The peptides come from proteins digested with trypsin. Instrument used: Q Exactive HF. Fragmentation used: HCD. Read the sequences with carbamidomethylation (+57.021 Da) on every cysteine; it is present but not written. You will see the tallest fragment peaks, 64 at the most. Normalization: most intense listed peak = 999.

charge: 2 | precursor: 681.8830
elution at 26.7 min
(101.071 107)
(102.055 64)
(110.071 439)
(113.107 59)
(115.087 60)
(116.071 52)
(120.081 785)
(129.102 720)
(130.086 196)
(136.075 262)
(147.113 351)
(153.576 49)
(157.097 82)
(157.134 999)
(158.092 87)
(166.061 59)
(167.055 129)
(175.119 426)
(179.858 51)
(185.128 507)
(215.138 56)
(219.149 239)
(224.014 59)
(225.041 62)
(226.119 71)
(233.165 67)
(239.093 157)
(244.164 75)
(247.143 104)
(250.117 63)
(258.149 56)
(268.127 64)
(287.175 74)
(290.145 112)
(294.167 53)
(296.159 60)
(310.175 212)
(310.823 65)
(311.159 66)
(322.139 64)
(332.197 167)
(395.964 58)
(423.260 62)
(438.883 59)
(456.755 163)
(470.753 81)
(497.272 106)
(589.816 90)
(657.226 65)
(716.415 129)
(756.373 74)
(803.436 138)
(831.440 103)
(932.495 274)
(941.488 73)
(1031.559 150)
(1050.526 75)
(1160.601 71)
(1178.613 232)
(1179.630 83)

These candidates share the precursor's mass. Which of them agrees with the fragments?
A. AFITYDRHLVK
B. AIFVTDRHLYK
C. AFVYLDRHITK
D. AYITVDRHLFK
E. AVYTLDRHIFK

Choose B, AIFVTDRHLYK.

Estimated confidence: 99%
Peak labels:
ion	m/z
immonium H	110.071
immonium F	120.081
y1-H2O	129.102
y1-NH3	130.086
immonium Y	136.075
y1	147.113
a2	157.134
b2	185.128
int FV-CO	219.149
int FV	247.143
int RH	294.167
y2	310.175
b3	332.197
y3	423.260
b8 2+	470.753
y9 2+	589.816
y5	716.415
b7	803.436
y6	831.440
y7	932.495
y8	1031.559
y9-H2O	1160.601
y9	1178.613